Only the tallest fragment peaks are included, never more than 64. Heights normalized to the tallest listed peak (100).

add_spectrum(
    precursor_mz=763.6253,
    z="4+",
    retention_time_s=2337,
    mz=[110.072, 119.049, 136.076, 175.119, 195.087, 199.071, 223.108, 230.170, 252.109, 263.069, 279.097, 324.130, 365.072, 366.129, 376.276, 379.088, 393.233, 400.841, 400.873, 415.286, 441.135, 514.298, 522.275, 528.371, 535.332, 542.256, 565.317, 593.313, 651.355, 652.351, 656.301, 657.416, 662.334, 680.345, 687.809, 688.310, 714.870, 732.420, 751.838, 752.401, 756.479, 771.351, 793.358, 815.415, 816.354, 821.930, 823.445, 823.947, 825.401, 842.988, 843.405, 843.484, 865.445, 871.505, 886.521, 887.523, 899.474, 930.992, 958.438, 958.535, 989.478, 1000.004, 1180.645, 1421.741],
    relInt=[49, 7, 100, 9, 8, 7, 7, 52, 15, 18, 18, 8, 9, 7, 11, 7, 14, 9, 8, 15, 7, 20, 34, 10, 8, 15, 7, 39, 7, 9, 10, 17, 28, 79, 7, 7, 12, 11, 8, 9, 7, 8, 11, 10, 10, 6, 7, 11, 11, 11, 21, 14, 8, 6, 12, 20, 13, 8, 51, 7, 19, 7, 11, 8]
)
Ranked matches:
- [TMT6plex]-YEASYDM[Oxidation]SDVGK[TMT6plex]LEPVHNHGELS (confidence 0.99)
Mods: a TMT 6/10/11-plex tag on the N-terminus, oxidation on M7 and a TMT 6/10/11-plex tag on K12 | Mass error: +0.8 ppm | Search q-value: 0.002 | Species: Rattus norvegicus | Precursor neutral mass: 3050.472 Da | Specificity: one end was not made by the enzyme | Order taken from the database: M7-V10, G11-E14, P15-V16, H19-S23
Ion assignments: {"imm. H": 110.072, "imm. Y": 136.076, "HG internal": 195.087, "intact tag": 230.170, "HN internal": 252.109, "DM[Oxidation] internal": 263.069, "YD internal": 279.097, "HGE internal": 324.130, "SYD internal": 366.129, "b1": 393.233, "GK[TMT6plex] internal": 415.286, "b2": 522.275, "GK[TMT6plex]L internal": 528.371, "y5": 542.256, "a3": 565.317, "b3": 593.313, "a4": 652.351, "y6": 656.301, "GK[TMT6plex]LE internal": 657.416, "b4-H2O": 662.334, "b4": 680.345, "y7": 793.358, "a5": 815.415, "y13 2+": 823.445, "y13 2+ M+1": 823.947, "b5-H2O": 825.401, "b5": 843.405, "b6": 958.438, "y9": 989.478}

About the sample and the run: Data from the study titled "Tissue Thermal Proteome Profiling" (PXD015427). organism=Rattus norvegicus. The protein sample was treated with trypsin for digestion. Data were collected with HCD fragmentation on Q Exactive.